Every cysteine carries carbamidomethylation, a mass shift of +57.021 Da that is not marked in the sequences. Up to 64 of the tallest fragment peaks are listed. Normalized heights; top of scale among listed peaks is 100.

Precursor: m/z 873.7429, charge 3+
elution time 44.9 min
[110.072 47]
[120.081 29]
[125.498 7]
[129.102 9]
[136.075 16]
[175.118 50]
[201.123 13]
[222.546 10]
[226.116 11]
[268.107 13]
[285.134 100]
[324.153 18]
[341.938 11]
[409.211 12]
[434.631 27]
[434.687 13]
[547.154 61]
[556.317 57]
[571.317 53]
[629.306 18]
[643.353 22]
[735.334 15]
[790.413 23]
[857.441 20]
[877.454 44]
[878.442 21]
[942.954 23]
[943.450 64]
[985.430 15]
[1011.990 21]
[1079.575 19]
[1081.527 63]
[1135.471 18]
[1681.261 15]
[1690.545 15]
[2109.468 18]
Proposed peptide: FHSPQHPPEEFGFGFSFSPGGGIR as its M+1 isotope (90%)
Elemental formula: C123H164N32O33
Bonds covered: 8 of 23
From protein: HCLS1-associated protein X-1 (HAX1, O00165)
Taxon: Homo sapiens
Measured neutral mass: 2618.207 Da (M+1 peak)
Order taken from the database: F1-H2, S3-H6, P7-F13, G14-F15, P19-I23
Annotation: 110.072: Imm-H | 120.081: Imm-F | 175.118: y1+ | 226.116: int(PQ) | 285.134: b2+ | 324.153: int(PPE) | 556.317: y6+ | 643.353: y7+ | 790.413: y8+ | 877.454: y9+ | 942.954: y18++ | 943.450: y18++ isotope | 1081.527: y11+

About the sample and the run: The sample is from Homo sapiens. The proteins had been digested by trypsin. The method of fragmentation was HCD.